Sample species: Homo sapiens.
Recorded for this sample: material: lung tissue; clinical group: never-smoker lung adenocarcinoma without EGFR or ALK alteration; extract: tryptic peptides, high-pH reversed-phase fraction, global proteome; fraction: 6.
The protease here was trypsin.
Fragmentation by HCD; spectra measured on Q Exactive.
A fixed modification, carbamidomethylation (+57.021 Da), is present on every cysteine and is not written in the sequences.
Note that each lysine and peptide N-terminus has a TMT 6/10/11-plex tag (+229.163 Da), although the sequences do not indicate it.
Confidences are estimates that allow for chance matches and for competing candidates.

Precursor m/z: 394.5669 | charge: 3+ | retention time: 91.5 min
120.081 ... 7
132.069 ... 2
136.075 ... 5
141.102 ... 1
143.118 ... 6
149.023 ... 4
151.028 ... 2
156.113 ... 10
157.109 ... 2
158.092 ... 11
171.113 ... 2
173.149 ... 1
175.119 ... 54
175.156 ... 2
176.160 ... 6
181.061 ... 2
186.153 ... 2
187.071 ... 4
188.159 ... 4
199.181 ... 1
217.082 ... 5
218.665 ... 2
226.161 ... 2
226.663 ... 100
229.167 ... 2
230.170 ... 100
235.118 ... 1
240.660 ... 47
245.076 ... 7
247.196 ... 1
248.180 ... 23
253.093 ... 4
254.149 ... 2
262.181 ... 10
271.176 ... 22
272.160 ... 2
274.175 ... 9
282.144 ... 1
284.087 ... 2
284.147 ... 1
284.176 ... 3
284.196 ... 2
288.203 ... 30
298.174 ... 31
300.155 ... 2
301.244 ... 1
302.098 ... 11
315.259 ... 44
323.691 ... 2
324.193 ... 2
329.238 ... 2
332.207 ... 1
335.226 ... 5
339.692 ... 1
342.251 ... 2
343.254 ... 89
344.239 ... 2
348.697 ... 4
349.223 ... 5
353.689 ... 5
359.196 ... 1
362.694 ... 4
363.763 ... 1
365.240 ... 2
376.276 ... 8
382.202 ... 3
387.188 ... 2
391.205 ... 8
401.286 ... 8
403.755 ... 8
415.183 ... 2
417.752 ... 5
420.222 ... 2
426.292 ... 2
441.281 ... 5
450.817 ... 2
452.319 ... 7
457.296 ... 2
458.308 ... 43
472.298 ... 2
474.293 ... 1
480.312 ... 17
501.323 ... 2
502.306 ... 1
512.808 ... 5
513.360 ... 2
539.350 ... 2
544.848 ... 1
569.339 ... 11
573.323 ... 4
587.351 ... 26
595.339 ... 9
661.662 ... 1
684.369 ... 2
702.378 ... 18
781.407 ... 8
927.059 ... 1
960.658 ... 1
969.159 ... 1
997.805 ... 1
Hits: {"LHDEGIIR": "99%"}
Chemical formula: C49[13C]4H89N14[15N]O15
Theoretical neutral mass: 1180.6767 Da
Mass error: +1.8 ppm
Share of listed intensity explained: 69%
Bond coverage: 7 of 7
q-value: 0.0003
Protein: Alpha-N-acetylgalactosaminide alpha-2,6-sialyltransferase 1 (ST6GALNAC1, Q9NSC7)
Residues: 579-586
Species: Homo sapiens
Neutral mass: 1180.679 Da
Ion assignments: 230.17 = intact tag | 343.25 = b1 | 175.12 = y1 | 240.66 = b2++ | 315.26 = a1 | 458.31 = y4 | 298.17 = b3++ | 288.20 = y2 | 587.35 = y5 | 271.18 = y2-NH3 | 702.38 = y6 | 480.31 = b2 | 302.10 = internal DEG | 569.34 = y5-H2O | 158.09 = y1-NH3 | 595.34 = b3 | 391.21 = b5++ | 401.29 = y3 | 781.41 = b5 | 452.32 = a2 | 245.08 = internal DE | 143.12 = internal GI-CO | 217.08 = internal DE-CO | 441.28 = y4-NH3 | 353.69 = b4-H2O++ | 362.69 = b4++ | 187.07 = internal EG | 253.09 = internal HD | 382.20 = b5-H2O++ | 171.11 = internal GI | 420.22 = y7++ | 284.09 = internal DEG-H2O | 157.11 = y1-H2O | 684.37 = y6-H2O | 300.16 = internal EGI | 284.20 = internal GII | 415.18 = internal DEGI | 282.14 = internal EGI-H2O